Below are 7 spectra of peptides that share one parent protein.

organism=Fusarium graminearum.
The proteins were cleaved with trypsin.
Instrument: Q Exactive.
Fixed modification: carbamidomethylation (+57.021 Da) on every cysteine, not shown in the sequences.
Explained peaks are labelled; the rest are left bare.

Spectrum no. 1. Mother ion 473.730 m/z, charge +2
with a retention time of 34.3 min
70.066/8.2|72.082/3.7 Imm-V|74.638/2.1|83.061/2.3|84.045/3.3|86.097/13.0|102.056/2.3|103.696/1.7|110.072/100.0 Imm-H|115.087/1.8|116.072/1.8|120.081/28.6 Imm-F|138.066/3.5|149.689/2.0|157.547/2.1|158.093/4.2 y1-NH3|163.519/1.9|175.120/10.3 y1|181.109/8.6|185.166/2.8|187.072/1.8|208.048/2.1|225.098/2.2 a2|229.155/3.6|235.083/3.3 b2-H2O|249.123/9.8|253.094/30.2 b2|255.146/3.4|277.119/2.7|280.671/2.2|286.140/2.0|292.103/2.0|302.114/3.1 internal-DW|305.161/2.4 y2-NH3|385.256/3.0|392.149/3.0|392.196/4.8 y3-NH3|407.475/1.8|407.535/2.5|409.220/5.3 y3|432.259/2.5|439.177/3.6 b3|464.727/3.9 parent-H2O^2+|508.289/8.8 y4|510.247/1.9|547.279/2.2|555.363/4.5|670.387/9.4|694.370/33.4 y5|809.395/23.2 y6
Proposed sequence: HDWVSFR
Assignment confidence: 0.99

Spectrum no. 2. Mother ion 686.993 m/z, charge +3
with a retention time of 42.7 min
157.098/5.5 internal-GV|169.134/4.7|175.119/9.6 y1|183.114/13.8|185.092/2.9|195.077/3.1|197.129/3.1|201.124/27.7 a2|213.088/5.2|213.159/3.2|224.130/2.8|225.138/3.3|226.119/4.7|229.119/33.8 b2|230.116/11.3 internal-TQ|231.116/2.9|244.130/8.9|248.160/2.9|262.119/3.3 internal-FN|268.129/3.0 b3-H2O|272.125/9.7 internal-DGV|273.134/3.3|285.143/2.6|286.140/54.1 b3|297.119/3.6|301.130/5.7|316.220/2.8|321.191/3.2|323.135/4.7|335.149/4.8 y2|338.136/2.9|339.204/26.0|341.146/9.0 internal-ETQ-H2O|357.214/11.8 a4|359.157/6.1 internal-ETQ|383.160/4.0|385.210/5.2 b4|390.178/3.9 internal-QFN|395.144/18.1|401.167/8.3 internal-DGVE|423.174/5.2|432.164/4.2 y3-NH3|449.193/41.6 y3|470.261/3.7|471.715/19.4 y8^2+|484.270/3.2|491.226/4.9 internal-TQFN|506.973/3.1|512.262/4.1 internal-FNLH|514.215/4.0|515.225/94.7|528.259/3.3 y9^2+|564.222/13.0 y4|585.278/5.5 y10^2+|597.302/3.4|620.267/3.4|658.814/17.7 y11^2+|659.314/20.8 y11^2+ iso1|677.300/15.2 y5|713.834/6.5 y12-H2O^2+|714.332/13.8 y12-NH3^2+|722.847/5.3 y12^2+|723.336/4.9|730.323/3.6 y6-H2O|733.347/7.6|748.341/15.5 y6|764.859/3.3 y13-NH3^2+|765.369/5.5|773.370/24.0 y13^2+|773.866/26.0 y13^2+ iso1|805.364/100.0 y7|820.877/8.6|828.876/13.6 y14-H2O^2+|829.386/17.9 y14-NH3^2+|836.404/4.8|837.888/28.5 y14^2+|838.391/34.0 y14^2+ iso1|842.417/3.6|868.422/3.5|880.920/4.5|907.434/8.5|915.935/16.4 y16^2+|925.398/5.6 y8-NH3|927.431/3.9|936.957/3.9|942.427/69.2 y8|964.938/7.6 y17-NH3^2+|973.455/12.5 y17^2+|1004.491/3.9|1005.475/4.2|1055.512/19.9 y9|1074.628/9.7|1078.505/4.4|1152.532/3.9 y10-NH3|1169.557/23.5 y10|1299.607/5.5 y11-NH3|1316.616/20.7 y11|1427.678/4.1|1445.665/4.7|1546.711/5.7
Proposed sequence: IDGVETQFNLHGALDNCR
Assignment confidence: 0.99

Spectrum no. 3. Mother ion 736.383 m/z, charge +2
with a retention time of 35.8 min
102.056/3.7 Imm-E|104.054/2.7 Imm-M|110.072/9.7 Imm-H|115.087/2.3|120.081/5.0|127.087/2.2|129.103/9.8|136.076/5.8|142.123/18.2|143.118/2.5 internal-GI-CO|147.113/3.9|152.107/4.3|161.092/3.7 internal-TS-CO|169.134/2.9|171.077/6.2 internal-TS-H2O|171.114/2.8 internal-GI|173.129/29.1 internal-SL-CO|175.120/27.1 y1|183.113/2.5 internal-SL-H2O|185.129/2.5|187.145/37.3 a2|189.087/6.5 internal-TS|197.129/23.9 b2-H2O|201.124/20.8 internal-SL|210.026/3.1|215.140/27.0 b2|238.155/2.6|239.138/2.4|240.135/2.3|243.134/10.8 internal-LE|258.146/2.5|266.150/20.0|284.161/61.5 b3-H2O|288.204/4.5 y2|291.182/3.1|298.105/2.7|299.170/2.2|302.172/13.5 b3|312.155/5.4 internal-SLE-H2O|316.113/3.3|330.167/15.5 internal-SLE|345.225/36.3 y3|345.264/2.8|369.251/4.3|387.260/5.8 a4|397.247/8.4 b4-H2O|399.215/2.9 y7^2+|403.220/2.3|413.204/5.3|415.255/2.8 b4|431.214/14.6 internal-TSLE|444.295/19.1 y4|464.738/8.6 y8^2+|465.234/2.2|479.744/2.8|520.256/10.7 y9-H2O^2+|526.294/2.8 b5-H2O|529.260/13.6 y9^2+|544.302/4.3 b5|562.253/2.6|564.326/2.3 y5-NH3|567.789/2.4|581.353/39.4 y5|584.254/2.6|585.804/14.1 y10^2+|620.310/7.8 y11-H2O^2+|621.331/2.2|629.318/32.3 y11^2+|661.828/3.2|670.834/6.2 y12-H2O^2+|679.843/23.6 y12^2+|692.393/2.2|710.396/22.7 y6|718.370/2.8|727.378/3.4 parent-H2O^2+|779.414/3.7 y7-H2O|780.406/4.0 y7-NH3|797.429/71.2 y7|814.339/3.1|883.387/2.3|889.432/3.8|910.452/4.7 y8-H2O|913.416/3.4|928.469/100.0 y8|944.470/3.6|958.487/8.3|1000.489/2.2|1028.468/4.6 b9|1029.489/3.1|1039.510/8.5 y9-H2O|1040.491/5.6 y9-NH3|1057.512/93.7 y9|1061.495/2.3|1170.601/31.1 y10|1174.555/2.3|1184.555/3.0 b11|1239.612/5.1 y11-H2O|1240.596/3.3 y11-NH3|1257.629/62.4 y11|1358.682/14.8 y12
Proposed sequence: ITSLEMSEHVGIR
Assignment confidence: 0.99

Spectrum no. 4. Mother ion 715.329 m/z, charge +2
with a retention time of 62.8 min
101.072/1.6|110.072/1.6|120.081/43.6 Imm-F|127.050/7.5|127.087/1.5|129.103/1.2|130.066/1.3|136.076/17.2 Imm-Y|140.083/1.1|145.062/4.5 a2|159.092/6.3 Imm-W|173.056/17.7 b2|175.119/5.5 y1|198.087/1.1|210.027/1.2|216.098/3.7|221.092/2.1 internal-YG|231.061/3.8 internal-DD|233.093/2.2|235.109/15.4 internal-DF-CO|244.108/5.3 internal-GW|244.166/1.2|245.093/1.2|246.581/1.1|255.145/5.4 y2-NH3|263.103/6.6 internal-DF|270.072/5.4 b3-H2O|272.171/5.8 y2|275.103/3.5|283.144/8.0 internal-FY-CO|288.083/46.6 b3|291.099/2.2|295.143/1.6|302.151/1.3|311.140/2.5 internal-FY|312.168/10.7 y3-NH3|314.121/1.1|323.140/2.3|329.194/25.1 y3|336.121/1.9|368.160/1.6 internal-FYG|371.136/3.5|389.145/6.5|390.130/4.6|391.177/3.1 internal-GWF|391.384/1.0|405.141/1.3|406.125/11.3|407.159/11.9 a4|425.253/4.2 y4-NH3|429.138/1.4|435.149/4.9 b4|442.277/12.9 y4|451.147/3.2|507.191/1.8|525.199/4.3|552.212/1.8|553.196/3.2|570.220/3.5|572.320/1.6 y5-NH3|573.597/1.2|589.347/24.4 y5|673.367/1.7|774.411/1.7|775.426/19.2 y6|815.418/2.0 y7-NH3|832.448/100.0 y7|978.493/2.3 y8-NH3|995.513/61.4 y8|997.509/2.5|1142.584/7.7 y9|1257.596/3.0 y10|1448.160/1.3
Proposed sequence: GDDFYGWFLGPR
Assignment confidence: 0.99

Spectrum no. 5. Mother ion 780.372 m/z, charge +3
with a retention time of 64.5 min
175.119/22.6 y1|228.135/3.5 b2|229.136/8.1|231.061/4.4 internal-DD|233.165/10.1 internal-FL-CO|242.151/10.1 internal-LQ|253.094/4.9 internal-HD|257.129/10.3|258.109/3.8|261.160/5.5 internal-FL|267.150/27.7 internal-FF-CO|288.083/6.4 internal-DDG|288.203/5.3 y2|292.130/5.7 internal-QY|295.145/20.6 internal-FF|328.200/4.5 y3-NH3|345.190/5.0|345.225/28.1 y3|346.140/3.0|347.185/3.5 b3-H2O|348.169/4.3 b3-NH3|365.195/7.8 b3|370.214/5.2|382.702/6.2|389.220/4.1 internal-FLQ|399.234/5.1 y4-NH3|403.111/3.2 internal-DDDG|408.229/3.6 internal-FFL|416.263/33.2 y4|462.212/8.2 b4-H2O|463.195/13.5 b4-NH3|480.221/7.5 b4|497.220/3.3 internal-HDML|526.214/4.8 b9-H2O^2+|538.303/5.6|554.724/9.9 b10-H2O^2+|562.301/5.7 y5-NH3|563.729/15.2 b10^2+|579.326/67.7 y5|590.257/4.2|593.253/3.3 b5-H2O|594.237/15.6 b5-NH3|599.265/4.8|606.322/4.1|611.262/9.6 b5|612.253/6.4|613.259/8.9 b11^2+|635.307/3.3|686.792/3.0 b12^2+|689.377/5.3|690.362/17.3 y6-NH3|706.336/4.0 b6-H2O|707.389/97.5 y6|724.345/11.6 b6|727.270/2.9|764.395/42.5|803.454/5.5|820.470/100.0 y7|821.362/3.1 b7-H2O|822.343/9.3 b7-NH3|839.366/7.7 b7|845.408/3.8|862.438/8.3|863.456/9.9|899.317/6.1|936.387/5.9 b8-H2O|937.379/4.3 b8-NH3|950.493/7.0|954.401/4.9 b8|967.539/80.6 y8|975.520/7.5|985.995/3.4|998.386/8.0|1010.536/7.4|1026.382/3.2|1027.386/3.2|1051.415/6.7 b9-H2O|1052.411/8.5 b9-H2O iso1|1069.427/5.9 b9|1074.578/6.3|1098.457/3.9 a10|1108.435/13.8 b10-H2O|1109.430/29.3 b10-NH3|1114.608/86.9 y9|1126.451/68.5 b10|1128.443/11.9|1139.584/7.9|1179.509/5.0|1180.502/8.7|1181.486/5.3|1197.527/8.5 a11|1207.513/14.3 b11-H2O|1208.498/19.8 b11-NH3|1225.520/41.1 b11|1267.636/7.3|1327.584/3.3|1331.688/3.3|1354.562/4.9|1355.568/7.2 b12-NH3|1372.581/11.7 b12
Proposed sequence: QVHDMLDDDGVFFLQYAGIR
Assignment confidence: 0.99
Probably mixed in: KDEVYLNLVQEFVPETVYR/3 at m/z 781.07, with y4 538.30, b5 635.31, y6 764.40, b7 862.44, b8 975.52, y8 1010.54, b9 1074.58, y10 1267.64, b11 1331.69

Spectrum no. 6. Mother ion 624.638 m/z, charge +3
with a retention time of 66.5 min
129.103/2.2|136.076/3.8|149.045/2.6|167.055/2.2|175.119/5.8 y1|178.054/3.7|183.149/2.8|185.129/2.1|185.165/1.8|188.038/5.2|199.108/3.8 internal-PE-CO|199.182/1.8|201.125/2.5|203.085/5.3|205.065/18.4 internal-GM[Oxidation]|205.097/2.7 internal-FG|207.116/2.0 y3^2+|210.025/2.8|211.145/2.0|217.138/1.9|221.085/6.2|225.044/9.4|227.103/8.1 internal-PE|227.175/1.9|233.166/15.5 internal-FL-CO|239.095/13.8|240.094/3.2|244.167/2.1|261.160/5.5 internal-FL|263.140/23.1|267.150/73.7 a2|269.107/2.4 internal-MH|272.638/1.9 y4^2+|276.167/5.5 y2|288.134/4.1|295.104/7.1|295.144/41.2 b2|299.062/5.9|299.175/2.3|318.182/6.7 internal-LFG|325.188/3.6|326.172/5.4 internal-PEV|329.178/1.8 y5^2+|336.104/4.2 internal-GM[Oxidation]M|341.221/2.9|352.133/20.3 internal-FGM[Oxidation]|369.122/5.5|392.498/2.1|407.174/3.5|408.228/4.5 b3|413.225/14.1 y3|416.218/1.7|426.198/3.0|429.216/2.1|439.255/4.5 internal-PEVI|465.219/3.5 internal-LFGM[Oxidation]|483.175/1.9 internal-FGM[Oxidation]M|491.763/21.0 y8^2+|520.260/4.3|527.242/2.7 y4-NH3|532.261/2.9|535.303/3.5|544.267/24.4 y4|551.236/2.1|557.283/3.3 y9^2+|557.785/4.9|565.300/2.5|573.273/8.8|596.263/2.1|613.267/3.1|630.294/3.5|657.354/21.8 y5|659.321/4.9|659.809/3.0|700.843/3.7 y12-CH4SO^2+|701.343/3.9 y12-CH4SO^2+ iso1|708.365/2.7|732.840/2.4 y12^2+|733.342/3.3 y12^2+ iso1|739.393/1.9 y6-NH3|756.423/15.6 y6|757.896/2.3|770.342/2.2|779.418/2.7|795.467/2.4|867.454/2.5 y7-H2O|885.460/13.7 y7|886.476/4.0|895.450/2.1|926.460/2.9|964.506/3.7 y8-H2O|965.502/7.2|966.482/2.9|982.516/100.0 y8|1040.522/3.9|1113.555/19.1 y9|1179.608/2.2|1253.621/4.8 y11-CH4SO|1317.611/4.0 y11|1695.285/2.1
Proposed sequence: FFLFGM[Oxidation]MPEVIMHTR
Assignment confidence: 0.99

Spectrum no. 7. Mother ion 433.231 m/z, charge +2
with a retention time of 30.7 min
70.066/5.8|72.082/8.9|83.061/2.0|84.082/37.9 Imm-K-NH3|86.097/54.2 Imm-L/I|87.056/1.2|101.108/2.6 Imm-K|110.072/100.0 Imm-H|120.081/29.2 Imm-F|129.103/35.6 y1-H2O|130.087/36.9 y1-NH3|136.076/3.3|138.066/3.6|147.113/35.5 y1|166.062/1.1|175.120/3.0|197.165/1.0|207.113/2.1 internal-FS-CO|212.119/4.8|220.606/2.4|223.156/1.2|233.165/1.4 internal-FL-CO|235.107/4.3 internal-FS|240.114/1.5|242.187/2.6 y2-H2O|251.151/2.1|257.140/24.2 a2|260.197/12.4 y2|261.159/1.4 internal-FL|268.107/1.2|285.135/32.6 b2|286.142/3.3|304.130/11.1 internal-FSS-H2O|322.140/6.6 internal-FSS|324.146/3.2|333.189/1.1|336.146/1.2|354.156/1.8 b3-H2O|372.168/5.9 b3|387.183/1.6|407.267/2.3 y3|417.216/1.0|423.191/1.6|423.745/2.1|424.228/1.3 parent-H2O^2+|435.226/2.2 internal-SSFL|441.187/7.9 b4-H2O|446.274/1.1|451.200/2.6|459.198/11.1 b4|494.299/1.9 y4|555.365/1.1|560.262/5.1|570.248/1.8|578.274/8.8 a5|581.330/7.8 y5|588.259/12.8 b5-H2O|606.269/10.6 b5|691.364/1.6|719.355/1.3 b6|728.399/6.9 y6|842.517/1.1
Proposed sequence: HFSSFLK
Assignment confidence: 0.99

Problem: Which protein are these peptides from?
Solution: Sphingolipid C9-methyltransferase 2 (MT2, I1RNL0, Gibberella zeae).

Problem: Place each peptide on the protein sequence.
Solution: HDWVSFR (169-175), FFLFGMMPEVIMHTR (183-197), GDDFYGWFLGPR (211-222), ITSLEMSEHVGIR (331-343), HFSSFLK (344-350), QVHDMLDDDGVFFLQYAGIR (351-370), IDGVETQFNLHGALDNCR (485-502).

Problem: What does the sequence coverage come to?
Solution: The peptides cover 92 of the 521 residues, i.e. 18%.